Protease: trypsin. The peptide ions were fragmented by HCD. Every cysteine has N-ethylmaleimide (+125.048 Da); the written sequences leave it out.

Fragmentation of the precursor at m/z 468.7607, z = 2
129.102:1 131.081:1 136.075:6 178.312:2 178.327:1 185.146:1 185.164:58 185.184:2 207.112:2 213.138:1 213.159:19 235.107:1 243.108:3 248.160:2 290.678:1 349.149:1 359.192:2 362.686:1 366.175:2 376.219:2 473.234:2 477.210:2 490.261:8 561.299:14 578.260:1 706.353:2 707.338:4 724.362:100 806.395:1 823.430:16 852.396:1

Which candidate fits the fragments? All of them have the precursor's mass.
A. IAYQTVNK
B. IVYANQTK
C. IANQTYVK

B fits best.

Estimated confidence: 0.99
Labelled peaks: 129.10 (y1-H2O); 136.08 (immonium Y); 185.16 (a2); 207.11 (YA-CO internal); 213.16 (b2); 235.11 (YA internal); 243.11 (NQ internal); 248.16 (y2); 349.15 (YAN internal); 359.19 (y3-NH3); 362.69 (y6++); 376.22 (b3); 473.23 (y4-NH3); 477.21 (YANQ internal); 490.26 (y4); 561.30 (b5); 706.35 (y6-H2O); 707.34 (y6-NH3); 724.36 (y6); 806.40 (y7-NH3); 823.43 (y7)